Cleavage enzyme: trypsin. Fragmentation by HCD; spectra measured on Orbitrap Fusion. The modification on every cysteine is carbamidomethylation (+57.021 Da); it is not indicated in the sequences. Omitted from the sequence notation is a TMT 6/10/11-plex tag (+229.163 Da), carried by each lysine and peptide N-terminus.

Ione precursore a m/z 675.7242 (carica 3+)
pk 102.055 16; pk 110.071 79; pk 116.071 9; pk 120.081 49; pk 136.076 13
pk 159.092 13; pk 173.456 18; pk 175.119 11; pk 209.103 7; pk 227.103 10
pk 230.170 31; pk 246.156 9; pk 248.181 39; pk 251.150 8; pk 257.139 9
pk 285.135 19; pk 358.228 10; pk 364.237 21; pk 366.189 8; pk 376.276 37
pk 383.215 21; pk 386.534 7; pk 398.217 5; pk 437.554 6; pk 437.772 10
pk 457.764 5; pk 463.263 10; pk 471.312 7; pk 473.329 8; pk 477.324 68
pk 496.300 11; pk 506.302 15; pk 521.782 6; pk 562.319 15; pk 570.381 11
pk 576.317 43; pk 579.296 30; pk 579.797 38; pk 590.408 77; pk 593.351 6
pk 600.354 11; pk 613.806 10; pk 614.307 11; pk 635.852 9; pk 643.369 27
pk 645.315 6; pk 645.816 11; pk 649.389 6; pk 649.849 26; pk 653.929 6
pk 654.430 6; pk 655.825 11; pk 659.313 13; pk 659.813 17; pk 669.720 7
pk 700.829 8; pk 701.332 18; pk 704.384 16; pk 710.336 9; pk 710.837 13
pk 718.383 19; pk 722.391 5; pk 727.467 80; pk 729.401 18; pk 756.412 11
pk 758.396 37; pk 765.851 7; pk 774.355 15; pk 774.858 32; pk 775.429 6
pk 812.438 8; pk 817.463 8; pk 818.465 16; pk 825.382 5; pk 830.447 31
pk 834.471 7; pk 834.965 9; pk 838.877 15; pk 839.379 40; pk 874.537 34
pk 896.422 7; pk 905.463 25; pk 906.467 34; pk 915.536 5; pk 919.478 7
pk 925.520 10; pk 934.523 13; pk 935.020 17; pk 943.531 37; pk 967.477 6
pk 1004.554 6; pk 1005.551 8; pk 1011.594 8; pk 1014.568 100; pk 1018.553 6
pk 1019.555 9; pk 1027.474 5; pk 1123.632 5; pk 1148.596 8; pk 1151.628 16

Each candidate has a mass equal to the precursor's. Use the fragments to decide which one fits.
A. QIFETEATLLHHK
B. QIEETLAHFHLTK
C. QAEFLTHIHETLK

B, which is QIEETLAHFHLTK. Matched b and y ions by option: 5 for A, 21 for B and 6 for C.

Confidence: confident, 99%
Explained peaks: E immonium (102.055); H immonium (110.071); F immonium (120.081); int. AH (209.103); intact tag (230.170); int. HL (251.150); int. HF-CO (257.139); int. HF (285.135); b1 (358.228); y4++ (364.237); y1 (376.276); int. FHL (398.217); y5++ (437.772); b2 (471.312); y2 (477.324); y6++ (506.302); b8++ (576.317); y3 (590.408); b3 (600.354); b9++ (649.849); prec-H2O+++ (669.720); b10++ (718.383); y4 (727.467); b4 (729.401); b5-H2O (812.438); b5 (830.447); y12++ (834.471); y5 (874.537); a6 (915.536); b6-H2O (925.520); b6 (943.531); y6 (1011.594); b7 (1014.568); a8 (1123.632); b8 (1151.628)